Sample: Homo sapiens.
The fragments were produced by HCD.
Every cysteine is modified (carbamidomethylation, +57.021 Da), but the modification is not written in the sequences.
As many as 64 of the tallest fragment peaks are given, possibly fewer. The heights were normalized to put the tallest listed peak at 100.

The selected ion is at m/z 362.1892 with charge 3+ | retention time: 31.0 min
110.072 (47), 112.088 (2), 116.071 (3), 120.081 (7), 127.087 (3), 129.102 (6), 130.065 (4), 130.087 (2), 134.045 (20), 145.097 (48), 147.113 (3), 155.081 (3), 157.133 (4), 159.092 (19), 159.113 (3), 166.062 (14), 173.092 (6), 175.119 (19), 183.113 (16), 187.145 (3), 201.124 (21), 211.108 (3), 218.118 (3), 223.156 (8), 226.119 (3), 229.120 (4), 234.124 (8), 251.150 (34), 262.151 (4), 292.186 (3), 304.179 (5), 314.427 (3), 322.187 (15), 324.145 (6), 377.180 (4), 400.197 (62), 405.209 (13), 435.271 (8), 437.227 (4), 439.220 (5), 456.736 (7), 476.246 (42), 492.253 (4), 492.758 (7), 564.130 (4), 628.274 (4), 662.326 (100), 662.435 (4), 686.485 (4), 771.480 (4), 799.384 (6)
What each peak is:
m/z 175.119: y1
m/z 405.209: y3
m/z 476.246: y4
m/z 662.326: y5
m/z 799.384: y6
m/z 400.197: y6²⁺
m/z 456.736: y7²⁺
m/z 492.253: y8²⁺
m/z 173.092: b2
m/z 155.081: b2-H2O
m/z 145.097: a2
m/z 223.156: int(LH-CO)
m/z 251.150: int(LH)
m/z 322.187: int(ALH)
m/z 324.145: int(HW)
m/z 437.227: int(LHW)
m/z 110.072: Imm-H
m/z 112.088: Imm-R-NH3
m/z 159.092: Imm-W
Putative peptide: TALHWATER
How sure: firm
PTMs: none | Monoisotopic mass: 1083.5461 Da | Error: -0.3 ppm | Matched intensity: 70% | Bonds covered: 7 of 8 | Species: Homo sapiens | Order not fixed by the main ion series: T7-E8